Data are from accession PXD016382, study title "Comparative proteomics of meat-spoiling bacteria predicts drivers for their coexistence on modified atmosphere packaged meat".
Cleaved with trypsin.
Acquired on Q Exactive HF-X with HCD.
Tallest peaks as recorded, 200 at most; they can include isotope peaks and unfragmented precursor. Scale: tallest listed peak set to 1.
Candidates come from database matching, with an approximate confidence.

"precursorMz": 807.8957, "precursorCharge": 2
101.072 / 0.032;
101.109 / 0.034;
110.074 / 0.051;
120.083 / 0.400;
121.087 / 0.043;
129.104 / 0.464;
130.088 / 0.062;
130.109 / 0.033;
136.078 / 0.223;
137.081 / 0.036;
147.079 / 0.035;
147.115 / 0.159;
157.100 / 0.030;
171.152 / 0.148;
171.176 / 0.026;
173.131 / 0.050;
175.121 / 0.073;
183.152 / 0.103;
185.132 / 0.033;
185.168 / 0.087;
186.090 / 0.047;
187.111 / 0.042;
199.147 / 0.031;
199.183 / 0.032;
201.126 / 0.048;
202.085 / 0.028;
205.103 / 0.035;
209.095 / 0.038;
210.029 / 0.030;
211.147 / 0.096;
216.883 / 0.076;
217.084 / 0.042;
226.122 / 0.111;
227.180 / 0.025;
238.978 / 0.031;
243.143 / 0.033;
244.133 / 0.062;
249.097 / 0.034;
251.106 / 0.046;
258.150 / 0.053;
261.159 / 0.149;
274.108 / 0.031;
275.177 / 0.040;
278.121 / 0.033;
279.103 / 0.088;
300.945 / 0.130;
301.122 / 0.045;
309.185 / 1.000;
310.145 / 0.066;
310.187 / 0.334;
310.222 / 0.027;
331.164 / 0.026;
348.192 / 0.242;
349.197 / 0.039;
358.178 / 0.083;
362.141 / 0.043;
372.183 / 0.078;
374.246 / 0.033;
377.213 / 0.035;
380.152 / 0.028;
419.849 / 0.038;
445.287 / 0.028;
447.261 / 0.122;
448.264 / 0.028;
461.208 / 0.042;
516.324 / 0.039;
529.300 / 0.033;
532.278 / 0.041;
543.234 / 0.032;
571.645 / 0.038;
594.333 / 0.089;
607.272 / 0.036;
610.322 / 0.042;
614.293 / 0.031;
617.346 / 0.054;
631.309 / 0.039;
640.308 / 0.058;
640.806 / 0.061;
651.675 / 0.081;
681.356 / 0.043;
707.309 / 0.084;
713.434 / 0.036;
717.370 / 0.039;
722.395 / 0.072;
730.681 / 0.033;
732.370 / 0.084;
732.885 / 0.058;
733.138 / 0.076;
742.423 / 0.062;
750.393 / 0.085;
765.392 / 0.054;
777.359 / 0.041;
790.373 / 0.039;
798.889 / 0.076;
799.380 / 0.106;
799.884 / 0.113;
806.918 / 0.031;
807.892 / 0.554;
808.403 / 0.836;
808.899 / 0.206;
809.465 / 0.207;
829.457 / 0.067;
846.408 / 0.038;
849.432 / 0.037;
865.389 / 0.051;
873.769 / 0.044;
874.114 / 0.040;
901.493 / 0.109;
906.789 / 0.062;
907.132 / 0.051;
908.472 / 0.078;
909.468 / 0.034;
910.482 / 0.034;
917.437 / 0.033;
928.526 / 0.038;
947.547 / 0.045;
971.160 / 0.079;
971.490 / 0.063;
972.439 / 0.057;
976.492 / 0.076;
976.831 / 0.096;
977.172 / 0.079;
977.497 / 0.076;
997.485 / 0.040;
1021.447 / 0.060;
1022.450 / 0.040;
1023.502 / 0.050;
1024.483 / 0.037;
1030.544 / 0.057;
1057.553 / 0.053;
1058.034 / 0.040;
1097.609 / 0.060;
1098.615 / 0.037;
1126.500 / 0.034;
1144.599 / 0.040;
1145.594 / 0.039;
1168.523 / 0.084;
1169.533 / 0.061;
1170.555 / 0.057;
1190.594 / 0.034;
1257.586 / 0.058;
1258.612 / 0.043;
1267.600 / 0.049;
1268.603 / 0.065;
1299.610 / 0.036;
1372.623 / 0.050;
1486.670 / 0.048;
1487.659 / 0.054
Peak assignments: y(1) at 147.115 | y(2) at 261.159 | y(3) at 348.192 | y(4) at 447.261 | y(5) at 594.333 | y(6) at 722.395 | y(7) at 908.472 | y(8) at 1023.502 | y(9) at 1170.555 | y(10) at 1257.586 | y(11) at 1372.623 | y(12) at 1486.670 | b(2) at 243.143 | b(3) at 358.178 | b(6) at 707.309 | b(8) at 1021.447 | b(9) at 1168.523 | b(10) at 1267.600 | y(1)-H2O at 129.104 | y(1)-NH3 at 130.088 | y(2)-NH3 at 244.133 | y(3)-NH3 at 331.164 | b(2)-NH3 at 226.122 | a(1) at 101.109 | precursor-H2O++ at 798.889 | precursor-NH3++ at 799.380 | precursor++ at 807.892 | imm. Q at 101.072 | imm. F at 120.083 | imm. F isotope at 121.087 | y(1)-H2O isotope at 130.109 | y(3) isotope at 349.197 | y(4) isotope at 448.264 | precursor-NH3++ isotope at 799.884 | y(7) isotope at 909.468 | b(8) isotope at 1022.450 | b(9) isotope at 1169.533 | b(10) isotope at 1268.603
Best hit: KNDSFDWQFVSNK
Confidence: high
Modifications: none
Backbone bonds with an ion: 12 of 12
Observed mass: 1613.777 Da
Order not shown by the fragments: none